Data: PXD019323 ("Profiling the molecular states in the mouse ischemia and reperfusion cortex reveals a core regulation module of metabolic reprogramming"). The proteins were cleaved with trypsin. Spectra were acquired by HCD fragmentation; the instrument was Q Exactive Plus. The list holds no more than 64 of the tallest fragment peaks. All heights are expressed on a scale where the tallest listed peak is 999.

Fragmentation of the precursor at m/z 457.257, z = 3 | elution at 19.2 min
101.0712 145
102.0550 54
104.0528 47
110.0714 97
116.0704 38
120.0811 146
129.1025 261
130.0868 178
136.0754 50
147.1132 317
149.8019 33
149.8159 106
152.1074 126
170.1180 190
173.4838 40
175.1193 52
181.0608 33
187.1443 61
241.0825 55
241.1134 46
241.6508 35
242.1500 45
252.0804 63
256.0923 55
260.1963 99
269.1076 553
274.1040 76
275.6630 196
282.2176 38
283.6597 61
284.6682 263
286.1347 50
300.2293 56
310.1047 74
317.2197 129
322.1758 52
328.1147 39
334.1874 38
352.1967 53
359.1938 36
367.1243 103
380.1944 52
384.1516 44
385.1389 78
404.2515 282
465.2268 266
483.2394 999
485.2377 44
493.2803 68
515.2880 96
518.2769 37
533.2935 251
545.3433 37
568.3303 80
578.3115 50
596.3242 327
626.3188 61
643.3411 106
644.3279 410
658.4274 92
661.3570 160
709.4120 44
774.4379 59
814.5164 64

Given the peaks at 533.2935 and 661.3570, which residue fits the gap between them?
The gap is 128.0635, which matches glutamine (Q), residue mass 128.0586.

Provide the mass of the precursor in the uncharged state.
First m/z − 1.00728, then × 3: 1368.749 Da.

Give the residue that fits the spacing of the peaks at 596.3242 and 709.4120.
With a residue mass of 113.0841, leucine or isoleucine (L/I) matches the gap of 113.0878.

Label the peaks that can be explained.
- 147.1132: y1 +K
- 260.1963: y2 +L
- 317.2197: y3 +G
- 404.2515: y4 +S
- 533.2935: y5 +E
- 661.3570: y6 +Q
- 774.4379: y7 +L
- 269.1076: b2 +MH
- 483.2394: b3 +K[hydroxyisobutyryl]
- 596.3242: b4 +I
- 709.4120: b5 +L
- 129.1025: y1-H2O
- 130.0868: y1-NH3
- 515.2880: y5-H2O
- 643.3411: y6-H2O
- 644.3279: y6-NH3
- 322.1758: y6-H2O 2+
- 465.2268: b3-H2O
- 578.3115: b4-H2O
- 241.1134: a2
- 568.3303: a4
- 242.1500: internal-LQ
- 256.0923: internal-ESG-H2O
- 274.1040: internal-ESG
- 352.1967: internal-HK[hydroxyisobutyryl]
- 101.0712: Imm-Q
- 102.0550: Imm-E
- 104.0528: Imm-M
- 110.0714: Imm-H

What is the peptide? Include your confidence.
{"MHK[hydroxyisobutyryl]ILQESGLK": "90%"}

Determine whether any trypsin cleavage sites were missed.
None.

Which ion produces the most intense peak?
Ion: b3. m/z: 483.2394. Corresponds to the first 3 residues (MHK), charge 1+.

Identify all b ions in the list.
b2, b3, b4 and b5.

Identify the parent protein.
Flavin reductase (NADPH) (Blvrb, Q923D2), residues 135 to 145.